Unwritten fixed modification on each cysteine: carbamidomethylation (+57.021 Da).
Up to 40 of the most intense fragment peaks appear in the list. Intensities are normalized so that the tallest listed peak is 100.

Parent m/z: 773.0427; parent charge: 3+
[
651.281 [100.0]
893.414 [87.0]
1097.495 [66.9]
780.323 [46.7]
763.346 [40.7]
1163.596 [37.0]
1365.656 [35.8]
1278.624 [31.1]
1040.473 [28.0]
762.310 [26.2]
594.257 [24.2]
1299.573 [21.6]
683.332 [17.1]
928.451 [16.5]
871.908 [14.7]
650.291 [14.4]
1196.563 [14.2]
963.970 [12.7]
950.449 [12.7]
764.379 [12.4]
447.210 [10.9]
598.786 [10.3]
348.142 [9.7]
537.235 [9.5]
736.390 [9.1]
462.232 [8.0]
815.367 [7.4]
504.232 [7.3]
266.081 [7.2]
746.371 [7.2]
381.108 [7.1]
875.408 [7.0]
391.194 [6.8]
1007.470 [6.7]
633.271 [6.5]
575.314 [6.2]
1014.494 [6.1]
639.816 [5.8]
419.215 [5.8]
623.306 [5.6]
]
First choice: TQQGIENLTDEEAAEIIATDR
Certainty: 0.60
Could also be: something unlisted, 0.40
Measured neutral mass: 2316.106 Da
Fragment matches:
| m/z | ion |
|---|---|
| 391.19 | y3 |
| 462.23 | y4 |
| 575.31 | y5 |

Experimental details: Sample species: Staphylococcus aureus. Experimental condition: strain: USA300 JE2; material: cells; medium: tryptic soy agar with 100 mM MgCl2; time: 24 h growth; extract: streptavidin enrichment of probe-labelled proteins. The protein sample was treated with trypsin for digestion. Run on LTQ Orbitrap, fragmented with CID.